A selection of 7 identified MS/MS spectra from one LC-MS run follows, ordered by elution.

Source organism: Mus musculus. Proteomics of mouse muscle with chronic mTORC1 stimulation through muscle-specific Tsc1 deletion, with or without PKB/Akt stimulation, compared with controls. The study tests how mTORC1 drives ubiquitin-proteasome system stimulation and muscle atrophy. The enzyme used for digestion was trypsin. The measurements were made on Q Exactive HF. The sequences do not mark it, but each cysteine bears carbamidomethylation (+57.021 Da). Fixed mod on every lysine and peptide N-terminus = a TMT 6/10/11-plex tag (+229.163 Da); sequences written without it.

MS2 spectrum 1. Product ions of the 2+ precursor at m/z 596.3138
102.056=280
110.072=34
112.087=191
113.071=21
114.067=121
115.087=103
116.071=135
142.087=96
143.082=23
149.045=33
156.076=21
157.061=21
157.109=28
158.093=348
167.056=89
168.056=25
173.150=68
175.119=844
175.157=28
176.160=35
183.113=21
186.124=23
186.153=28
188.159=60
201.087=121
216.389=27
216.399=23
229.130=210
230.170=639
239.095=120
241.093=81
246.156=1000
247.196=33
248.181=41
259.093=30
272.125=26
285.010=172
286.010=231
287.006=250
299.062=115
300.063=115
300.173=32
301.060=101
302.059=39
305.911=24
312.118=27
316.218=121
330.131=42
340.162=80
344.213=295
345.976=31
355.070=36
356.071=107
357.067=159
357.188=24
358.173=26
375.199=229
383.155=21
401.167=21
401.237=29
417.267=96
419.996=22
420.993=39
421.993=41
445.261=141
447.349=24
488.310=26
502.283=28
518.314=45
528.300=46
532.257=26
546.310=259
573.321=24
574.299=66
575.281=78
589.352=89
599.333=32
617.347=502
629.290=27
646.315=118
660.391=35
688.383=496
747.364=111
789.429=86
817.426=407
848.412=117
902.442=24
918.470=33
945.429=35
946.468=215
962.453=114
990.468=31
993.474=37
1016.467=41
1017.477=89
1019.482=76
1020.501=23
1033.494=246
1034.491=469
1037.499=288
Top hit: NTTAAEEAR
Est. probability: 0.99
Theoretical neutral mass: 1190.6094 Da
Labelled peaks:
ion	m/z
Imm-E	102.056
Imm-R-NH3	112.087
internal-AA-CO	115.087
internal-AA	143.082
y1-H2O	157.109
y1-NH3	158.093
y1	175.119
internal-AE	201.087
y2-NH3	229.130
whole tag	230.170
y2	246.156
internal-EE	259.093
internal-AAE	272.125
internal-AEE-H2O	312.118
a1	316.218
internal-AEE	330.131
b1	344.213
y3-H2O	357.188
y3-NH3	358.173
y3	375.199
internal-AAEE	401.167
a2	417.267
b2	445.261
a3	518.314
b3-H2O	528.300
b3	546.310
y5	575.281
a4	589.352
b4-H2O	599.333
b4	617.347
y6-NH3	629.290
y6	646.315
a5	660.391
b5	688.383
y7	747.364
a6	789.429
b6	817.426
y8	848.412
a7	918.470
b7	946.468

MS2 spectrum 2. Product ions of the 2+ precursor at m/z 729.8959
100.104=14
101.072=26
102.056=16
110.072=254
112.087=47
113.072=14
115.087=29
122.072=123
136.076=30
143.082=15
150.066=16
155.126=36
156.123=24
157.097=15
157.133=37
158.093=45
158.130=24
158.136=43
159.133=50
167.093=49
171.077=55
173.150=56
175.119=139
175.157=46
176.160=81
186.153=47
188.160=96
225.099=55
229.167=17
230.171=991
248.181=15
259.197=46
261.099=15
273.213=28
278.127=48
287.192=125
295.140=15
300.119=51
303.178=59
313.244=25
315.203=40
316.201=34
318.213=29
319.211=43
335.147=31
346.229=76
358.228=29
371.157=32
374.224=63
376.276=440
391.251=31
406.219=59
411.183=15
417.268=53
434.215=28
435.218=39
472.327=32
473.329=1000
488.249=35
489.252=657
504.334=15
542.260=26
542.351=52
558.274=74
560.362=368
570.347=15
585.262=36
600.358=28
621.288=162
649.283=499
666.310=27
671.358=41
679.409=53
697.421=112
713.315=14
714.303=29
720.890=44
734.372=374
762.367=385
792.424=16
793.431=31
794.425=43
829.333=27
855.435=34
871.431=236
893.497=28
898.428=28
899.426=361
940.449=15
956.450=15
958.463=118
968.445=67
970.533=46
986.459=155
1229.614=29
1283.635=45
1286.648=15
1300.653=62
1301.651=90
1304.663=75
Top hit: GSDCLHSPK
Est. probability: 0.99
Theoretical neutral mass: 1457.7702 Da
Labelled peaks:
ion	m/z
Imm-H	110.072
internal-HS	225.099
whole tag	230.171
a1	259.197
b1	287.192
a2	346.229
b2	374.224
y1	376.276
internal-CLH	411.183
y2	473.329
b3	489.252
b8²⁺	542.260
y3-H2O	542.351
y3	560.362
a4	621.288
b4	649.283
y4-H2O	679.409
y4	697.421
precursor-H2O²⁺	720.890
a5	734.372
b5	762.367
a6	871.431
b6	899.426
a7	958.463
b7-H2O	968.445
y6	970.533
b7	986.459

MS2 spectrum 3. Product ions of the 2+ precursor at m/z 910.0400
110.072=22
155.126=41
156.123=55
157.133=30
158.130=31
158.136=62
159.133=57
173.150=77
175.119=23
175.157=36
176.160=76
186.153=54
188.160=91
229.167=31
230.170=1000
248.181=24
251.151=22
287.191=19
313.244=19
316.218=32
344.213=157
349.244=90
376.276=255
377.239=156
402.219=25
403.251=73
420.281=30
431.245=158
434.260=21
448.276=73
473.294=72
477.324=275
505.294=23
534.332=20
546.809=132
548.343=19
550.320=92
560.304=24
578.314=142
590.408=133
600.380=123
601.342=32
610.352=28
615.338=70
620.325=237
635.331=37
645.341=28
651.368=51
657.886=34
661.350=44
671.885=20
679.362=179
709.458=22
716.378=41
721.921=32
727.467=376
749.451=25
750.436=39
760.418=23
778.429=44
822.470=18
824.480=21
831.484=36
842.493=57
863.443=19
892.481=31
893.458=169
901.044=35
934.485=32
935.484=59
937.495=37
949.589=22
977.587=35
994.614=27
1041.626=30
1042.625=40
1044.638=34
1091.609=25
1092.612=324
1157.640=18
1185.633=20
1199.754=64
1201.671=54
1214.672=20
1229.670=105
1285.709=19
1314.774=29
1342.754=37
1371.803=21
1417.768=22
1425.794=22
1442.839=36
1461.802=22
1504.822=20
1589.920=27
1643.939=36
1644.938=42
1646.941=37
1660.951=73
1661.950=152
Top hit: FAGDKDHLTK
Est. probability: 0.99
Theoretical neutral mass: 1818.0608 Da
Labelled peaks:
ion	m/z
Imm-H	110.072
whole tag	230.170
internal-HL	251.151
a1	349.244
y1	376.276
b1	377.239
a2	420.281
b2	448.276
internal-DK	473.294
y2	477.324
b3	505.294
b6²⁺	546.809
y3	590.408
y6²⁺	600.380
internal-KDH	610.352
b7²⁺	615.338
b4	620.325
internal-GDKD	645.341
b8²⁺	671.885
y4-H2O	709.458
y9²⁺	721.921
y4	727.467
y5-H2O	824.480
y5	842.493
a5	949.589
b5	977.587
b6	1092.612
y6	1199.754
a7	1201.671
b7	1229.670
y7	1314.774
b8	1342.754
y8	1371.803
b9-H2O	1425.794
y9	1442.839

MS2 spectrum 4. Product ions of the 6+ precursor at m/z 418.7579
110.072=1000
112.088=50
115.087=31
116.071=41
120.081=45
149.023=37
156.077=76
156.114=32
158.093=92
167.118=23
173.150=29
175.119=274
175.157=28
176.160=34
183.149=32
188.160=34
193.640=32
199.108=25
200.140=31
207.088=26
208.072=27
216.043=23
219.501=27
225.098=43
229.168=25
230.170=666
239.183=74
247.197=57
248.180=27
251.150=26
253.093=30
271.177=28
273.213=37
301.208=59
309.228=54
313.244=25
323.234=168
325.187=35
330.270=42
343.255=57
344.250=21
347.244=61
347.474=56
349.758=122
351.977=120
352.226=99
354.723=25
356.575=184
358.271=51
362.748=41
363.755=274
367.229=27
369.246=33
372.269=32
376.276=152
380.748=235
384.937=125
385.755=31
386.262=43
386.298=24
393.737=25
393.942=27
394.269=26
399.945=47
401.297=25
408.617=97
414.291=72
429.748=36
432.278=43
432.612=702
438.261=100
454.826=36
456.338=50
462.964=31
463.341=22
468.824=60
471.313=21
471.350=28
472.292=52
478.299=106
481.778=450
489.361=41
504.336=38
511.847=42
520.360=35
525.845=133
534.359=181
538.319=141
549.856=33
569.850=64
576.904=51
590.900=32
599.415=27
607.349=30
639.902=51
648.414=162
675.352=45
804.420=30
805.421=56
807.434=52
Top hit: RKPLNIDHLSDDKLR
Est. probability: 0.99
Theoretical neutral mass: 2506.4952 Da
Labelled peaks:
ion	m/z
Imm-H	110.072
Imm-R-NH3	112.088
y1-NH3	158.093
y1	175.119
b1²⁺	193.640
internal-DH-CO	225.098
whole tag	230.170
internal-HL	251.150
internal-DH	253.093
y2-NH3	271.177
y3²⁺	323.234
internal-PLN	325.187
b5³⁺	356.575
b2-NH3²⁺	363.755
b2²⁺	372.269
y4²⁺	380.748
b6³⁺	394.269
y5-NH3²⁺	429.748
b7³⁺	432.612
y5²⁺	438.261
b4-NH3²⁺	468.824
internal-KL	471.350
b8³⁺	478.299
y6²⁺	481.778
b5-NH3²⁺	525.845
b5²⁺	534.359
y7²⁺	538.319
b6²⁺	590.900
b7-NH3²⁺	639.902
b7²⁺	648.414
internal-SDDK	675.352

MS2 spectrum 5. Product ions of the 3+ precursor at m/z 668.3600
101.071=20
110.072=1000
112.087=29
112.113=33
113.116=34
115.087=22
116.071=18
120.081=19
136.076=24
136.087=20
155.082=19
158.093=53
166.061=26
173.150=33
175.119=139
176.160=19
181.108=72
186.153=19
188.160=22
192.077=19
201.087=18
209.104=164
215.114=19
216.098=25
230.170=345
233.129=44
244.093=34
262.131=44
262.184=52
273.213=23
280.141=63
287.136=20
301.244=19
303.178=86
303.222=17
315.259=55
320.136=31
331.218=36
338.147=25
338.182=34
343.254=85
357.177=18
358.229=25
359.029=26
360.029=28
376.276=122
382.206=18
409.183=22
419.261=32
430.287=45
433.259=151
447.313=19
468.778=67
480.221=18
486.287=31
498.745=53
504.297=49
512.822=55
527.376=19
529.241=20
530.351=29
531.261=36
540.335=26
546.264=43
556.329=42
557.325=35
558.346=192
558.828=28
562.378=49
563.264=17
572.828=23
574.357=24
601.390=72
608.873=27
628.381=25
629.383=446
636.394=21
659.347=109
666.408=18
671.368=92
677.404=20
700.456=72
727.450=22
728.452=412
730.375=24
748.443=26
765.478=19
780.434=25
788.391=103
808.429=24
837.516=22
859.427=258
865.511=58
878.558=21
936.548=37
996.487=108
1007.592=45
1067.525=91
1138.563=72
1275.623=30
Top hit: ISQAVHAAHAEINEAGR
Est. probability: 0.99
Theoretical neutral mass: 2002.0547 Da
Labelled peaks:
ion	m/z
Imm-Q	101.071
Imm-H	110.072
Imm-R-NH3	112.087
y1-NH3	158.093
y1	175.119
internal-HA-CO	181.108
internal-AE	201.087
internal-HA	209.104
y2-NH3	215.114
internal-SQ	216.098
whole tag	230.170
internal-NE	244.093
internal-HAA	280.141
internal-SQA	287.136
y3	303.178
a1	315.259
internal-HAE-H2O	320.136
internal-HAE	338.147
b1	343.254
internal-EIN	357.177
internal-AHAE	409.183
b2	430.287
b6²⁺	433.259
b7²⁺	468.778
y9²⁺	498.745
b8²⁺	504.297
y5-NH3	529.241
a3	530.351
b3-H2O	540.335
y5	546.264
b3	558.346
b9²⁺	572.828
a4	601.390
b4	629.383
y6	659.347
a5	700.456
b5	728.452
y7	788.391
a6	837.516
y8	859.427
b6	865.511
b7	936.548
y9	996.487
b8	1007.592
y10	1067.525
y11	1138.563
y12	1275.623

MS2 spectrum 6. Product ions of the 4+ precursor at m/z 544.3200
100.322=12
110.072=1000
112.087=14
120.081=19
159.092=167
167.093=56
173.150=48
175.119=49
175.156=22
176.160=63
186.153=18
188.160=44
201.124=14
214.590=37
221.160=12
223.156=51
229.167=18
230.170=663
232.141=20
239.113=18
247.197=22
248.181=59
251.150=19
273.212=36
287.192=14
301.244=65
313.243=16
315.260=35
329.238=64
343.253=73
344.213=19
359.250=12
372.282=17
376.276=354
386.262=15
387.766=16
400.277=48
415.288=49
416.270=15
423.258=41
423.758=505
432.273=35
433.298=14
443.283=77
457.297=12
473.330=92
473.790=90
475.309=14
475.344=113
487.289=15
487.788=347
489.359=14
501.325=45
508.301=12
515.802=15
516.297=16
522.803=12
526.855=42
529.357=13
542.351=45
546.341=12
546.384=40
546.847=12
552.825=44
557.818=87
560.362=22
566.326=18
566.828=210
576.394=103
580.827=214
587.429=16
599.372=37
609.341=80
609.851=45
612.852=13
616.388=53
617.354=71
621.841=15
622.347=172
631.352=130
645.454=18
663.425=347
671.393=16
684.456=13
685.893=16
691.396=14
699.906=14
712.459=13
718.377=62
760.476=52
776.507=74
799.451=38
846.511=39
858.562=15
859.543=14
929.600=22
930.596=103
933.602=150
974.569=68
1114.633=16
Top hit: KGSDQWTHISTVK
Est. probability: 0.99
Theoretical neutral mass: 2173.2464 Da
Labelled peaks:
ion	m/z
Imm-H	110.072
Imm-W	159.092
internal-IS	201.124
internal-HI-CO	223.156
whole tag	230.170
internal-TH	239.113
internal-HI	251.150
y1-NH3	359.250
y1	376.276
b4²⁺	423.758
y2	475.344
b5²⁺	487.788
y3	576.394
b6²⁺	580.827
b1	587.429
b7-H2O²⁺	622.347
b7²⁺	631.352
y4	663.425
y5	776.507
b4	846.511
b5	974.569
Likely co-fragmented peptide: GGVVGIK [z=2] - b2 344.213, b3 443.283, y2 489.359, b4 542.351, y3 546.384, b5 599.372, y4 645.454, b6 712.459

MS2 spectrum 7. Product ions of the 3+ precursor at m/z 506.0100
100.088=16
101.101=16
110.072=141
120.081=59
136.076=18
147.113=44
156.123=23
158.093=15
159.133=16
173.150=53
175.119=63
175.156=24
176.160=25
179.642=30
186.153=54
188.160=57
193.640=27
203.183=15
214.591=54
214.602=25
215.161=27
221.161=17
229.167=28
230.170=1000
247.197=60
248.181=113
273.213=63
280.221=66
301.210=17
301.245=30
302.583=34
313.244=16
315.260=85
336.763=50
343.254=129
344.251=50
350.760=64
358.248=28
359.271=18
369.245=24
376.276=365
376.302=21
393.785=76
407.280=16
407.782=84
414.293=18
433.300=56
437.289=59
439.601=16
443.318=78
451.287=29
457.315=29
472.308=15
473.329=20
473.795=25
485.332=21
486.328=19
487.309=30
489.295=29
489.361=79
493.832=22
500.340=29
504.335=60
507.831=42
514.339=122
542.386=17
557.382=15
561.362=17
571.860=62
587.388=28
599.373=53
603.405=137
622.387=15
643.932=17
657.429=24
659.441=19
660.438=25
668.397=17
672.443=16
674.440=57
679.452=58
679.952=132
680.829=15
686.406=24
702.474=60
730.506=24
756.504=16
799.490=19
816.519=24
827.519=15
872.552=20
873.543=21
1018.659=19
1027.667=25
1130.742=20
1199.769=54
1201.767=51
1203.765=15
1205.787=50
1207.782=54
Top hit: LKNVNIK
Est. probability: 0.90
Theoretical neutral mass: 1515.0117 Da
Labelled peaks:
ion	m/z
whole tag	230.170
a1	315.260
b1	343.254
b2²⁺	350.760
y1	376.276
b3²⁺	407.782
b4²⁺	457.315
y2	489.361
precursor-NH3³⁺	500.340
b5²⁺	514.339
y6²⁺	587.388
y3	603.405
y4	702.474
y5-NH3	799.490
y5	816.519
b5	1027.667